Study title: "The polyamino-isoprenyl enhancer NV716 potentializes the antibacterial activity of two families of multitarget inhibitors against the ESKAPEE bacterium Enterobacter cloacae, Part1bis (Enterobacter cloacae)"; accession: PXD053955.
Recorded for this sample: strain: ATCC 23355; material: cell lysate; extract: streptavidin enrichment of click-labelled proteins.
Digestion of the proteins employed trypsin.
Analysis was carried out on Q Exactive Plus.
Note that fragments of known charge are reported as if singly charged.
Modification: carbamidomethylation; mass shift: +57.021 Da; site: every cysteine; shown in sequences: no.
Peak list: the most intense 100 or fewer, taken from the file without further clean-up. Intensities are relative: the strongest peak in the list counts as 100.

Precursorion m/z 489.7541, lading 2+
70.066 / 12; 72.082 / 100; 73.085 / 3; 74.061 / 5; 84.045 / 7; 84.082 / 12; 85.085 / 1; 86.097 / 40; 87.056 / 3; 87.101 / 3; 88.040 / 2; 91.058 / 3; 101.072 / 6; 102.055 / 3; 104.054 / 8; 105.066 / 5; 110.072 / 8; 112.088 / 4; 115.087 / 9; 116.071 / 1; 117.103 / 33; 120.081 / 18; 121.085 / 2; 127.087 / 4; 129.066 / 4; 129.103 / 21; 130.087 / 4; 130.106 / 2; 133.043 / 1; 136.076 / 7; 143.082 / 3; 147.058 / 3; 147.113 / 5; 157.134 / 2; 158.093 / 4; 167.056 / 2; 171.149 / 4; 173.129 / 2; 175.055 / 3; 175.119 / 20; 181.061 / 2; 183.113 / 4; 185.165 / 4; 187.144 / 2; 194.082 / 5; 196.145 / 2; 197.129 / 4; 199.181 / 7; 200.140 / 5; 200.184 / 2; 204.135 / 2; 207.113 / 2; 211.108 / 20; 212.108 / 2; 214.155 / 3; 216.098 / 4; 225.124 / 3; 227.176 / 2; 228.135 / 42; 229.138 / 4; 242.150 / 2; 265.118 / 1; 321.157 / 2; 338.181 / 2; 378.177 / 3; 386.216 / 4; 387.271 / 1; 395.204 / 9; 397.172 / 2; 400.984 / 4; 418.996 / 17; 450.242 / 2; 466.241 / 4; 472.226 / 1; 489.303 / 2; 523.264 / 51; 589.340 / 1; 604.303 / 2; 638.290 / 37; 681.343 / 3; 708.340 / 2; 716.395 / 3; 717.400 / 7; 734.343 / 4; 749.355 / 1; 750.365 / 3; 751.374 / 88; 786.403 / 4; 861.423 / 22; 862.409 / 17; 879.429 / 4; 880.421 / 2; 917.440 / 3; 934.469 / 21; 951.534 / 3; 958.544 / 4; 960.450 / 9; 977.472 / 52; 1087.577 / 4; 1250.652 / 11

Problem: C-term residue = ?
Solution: Arginine (R).

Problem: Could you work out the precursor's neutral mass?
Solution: 977.494 Da [(m/z − 1.00728) × 2].

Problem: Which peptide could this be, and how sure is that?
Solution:
1. VQLDGAGYR 99%

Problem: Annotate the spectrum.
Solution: [(72.082, "Imm-V"), (73.085, "Imm-V 13C"), (84.045, "Imm-Q-NH3"), (86.097, "Imm-L/I"), (87.101, "Imm-L/I 13C"), (88.040, "Imm-D"), (101.072, "Imm-Q"), (112.088, "Imm-R-NH3"), (129.066, "internal GA"), (136.076, "Imm-Y"), (158.093, "y_1-NH3"), (175.119, "y_1"), (200.140, "a_2"), (211.108, "b_2-NH3"), (214.155, "internal QL-CO"), (228.135, "b_2"), (229.138, "b_2 13C"), (242.150, "internal QL"), (321.157, "y_2-NH3"), (338.181, "y_2"), (378.177, "y_3-NH3"), (395.204, "y_3"), (466.241, "y_4"), (523.264, "y_5"), (638.290, "y_6"), (734.343, "y_7-NH3"), (751.374, "y_7"), (861.423, "y_8-H2O"), (862.409, "y_8-NH3"), (879.429, "y_8")]